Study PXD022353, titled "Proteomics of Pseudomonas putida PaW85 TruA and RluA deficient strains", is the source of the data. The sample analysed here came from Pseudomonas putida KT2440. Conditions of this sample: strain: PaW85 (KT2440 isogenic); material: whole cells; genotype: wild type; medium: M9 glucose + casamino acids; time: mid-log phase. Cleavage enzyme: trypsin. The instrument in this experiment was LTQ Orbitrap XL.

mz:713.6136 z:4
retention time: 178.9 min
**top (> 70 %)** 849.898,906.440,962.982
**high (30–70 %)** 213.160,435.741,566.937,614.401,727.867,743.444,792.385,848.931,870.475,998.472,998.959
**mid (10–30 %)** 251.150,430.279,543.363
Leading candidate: QAGQREDRYTHALGDPAEIEAILAAR
Probability: 0.90
Monoisotopic mass: 2850.4373 Da
Error: -4.2 ppm
Explained intensity: 45%
Protein's organism: Pseudomonas putida
Precursor neutral mass: 2850.425 Da
Order not fixed by the main ion series: Q1-G14, P16-E18, L23-R26
Peak assignments: 430.279 is y4, 543.363 is y5, 566.937 is b15^3, 614.401 is y6, 743.444 is y7, 792.385 is b14^2, 849.898 is b15^2, 998.472 is b18^2